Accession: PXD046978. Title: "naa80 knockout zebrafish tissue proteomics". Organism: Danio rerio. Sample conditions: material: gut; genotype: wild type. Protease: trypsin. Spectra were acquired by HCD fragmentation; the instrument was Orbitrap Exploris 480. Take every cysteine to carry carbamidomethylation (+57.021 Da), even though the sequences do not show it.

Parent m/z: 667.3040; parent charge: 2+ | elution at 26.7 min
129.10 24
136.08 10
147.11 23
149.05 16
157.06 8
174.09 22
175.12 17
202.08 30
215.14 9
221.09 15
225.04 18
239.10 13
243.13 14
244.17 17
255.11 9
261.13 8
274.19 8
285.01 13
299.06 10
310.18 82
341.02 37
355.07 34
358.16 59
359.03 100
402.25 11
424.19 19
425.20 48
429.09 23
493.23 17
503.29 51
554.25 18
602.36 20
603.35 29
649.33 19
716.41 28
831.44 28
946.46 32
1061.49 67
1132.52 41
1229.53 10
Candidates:
1) NSADDDNVTQVR (99%)
Calculated mass: 1332.5906 Da; Precursor mass error: +2.1 ppm; Intensity explained: 34%; Cleavages seen: 10 of 11; Source protein: Catalase (cat, Q9PT92); Observed mass: 1332.593 Da
Interpreted peaks:
- 1061.49: y9
- 503.29: y4
- 1132.52: y10
- 946.46: y8
- 202.08: b2
- 831.44: y7
- 716.41: y6
- 174.09: a2
- 602.36: y5
- 175.12: y1
- 402.25: y3
- 255.11: b3-H2O
- 274.19: y2